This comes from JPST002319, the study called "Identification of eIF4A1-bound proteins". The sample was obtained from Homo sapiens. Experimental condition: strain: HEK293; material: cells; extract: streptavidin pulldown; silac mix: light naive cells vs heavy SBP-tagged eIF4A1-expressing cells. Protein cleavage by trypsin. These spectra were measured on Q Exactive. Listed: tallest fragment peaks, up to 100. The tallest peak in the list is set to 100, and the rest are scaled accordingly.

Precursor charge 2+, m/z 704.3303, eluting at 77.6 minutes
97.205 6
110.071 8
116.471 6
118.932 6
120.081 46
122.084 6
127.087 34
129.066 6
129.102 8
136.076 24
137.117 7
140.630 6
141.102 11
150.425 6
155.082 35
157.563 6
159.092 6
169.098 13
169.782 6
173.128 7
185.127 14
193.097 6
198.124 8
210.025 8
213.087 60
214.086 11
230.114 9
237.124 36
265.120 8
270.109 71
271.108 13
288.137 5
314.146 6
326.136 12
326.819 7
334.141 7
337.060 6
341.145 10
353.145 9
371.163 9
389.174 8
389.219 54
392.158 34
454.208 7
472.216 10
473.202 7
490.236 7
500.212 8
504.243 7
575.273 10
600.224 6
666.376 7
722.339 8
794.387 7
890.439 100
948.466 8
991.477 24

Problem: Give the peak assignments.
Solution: 185.127 y1 +R(+10.01), 389.219 y3 +FG, 504.243 y4 +D, 575.273 y5 +A, 722.339 y6 +F, 890.439 y8 +PA, 991.477 y9 +T, 155.082 b2 +GP, 270.109 b3 +D, 500.212 b5-H2O, 127.087 a2, 141.102 int PA-CO, 169.098 int PA, 213.087 int PD, 334.141 int FAD, 120.081 imm F

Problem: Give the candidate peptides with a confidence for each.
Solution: GPDFTPAFADFGR(+10.01)
Match probability: 0.99
Other possibilities: none found

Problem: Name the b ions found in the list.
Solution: b2 and b3.